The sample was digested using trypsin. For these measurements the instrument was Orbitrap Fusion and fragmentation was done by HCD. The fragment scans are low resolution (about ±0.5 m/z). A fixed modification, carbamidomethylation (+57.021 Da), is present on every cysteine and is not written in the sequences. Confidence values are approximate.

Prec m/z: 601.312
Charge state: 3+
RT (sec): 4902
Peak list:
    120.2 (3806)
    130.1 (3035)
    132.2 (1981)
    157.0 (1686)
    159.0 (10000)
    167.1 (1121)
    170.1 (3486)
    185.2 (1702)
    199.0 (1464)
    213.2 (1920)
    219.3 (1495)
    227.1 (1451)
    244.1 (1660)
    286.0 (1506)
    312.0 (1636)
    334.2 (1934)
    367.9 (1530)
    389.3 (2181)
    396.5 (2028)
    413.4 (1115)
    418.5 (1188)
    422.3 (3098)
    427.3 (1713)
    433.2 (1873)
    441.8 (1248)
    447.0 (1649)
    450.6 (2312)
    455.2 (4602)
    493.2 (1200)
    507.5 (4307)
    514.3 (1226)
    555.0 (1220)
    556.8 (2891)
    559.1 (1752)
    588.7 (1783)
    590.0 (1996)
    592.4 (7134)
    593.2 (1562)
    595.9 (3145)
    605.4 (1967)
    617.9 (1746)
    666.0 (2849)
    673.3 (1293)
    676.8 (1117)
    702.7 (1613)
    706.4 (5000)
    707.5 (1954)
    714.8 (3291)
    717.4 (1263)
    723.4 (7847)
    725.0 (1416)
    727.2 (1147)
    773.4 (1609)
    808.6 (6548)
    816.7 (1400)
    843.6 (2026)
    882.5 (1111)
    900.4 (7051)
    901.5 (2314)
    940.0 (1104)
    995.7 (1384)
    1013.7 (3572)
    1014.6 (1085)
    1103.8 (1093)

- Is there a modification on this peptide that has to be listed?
  No.

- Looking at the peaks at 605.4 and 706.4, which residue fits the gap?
  The step is 101.0; threonine (T) has residue mass 101.0 and matches it.

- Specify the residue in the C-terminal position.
  That is arginine (R).

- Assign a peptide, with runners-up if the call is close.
  WGLDFAVIGHTTDTLR (confidence 99%)

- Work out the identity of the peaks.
  159.0 is imm(W); 723.4 is y13(2+); 592.4 is y11(2+); 900.4 is y8; 808.6 is y15(2+); 706.4 is y6; 507.5 is y9(2+); 120.2 is imm(F); 1013.7 is y9; 422.3 is y7(2+); 556.8 is y10(2+); 666.0 is y12(2+); 901.5 is y8 isotope; 450.6 is y8(2+); 389.3 is y3; 843.6 is y7; 605.4 is y5; 244.1 is b2; 882.5 is y8-18; 1014.6 is y9 isotope

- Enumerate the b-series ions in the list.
  b2.

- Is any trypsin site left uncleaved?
  No missed cleavages.

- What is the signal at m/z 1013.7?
  What appears at m/z 1013.7 is y9, namely the last 9 residues (IGHTTDTLR), charge 1+.